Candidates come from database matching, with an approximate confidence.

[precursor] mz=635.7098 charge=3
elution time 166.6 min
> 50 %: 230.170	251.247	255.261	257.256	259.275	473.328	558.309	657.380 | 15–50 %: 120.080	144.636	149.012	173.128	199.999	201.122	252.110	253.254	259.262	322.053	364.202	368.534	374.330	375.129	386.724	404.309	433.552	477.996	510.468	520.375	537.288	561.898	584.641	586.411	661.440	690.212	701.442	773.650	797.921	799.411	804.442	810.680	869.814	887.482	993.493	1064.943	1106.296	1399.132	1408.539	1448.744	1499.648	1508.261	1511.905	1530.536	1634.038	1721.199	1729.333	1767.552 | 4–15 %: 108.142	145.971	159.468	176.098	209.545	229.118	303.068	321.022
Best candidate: (tmt)-VNDVFTVSIDLPK(tmt), probability 99%
PTMs: a TMT 6/10/11-plex tag on the N-terminus and a TMT 6/10/11-plex tag on K13
Molecular formula: C82[13C]8H147N17[15N]2O25
Calculated mass: 1904.1025 Da
Mass error: +2.7 ppm
Explained intensity: 26%
Bond coverage: 6 of 12
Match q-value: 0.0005
Protein match: 5'-AMP-activated protein kinase subunit beta-1 (MGAL_10B085667, A0A8B6BQ82)
Protein positions: 299-311
Taxon: Mytilus galloprovincialis
Neutral mass: 1904.108 Da
Residues the ladder does not order: V1-D3, T6-I9, P12-K13
Peaks accounted for: {"b3+": 558.31, "y2+": 473.33, "b4+": 657.38, "cleaved tag": 230.17, "b5+": 804.44, "b6-H2O+": 887.48, "immonium F": 120.08, "y4+": 701.44, "y3+": 586.41}

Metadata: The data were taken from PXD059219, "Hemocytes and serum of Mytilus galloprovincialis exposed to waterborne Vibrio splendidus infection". The sample was obtained from Mytilus galloprovincialis. Sample details: run type: fraction series; material: hemocytes; tmt mix: 5 control and 5 Vibrio splendidus infected pools; fraction: high pH fraction 6. The proteins were cleaved with trypsin. The experiment used LTQ Orbitrap Elite as its mass spectrometer.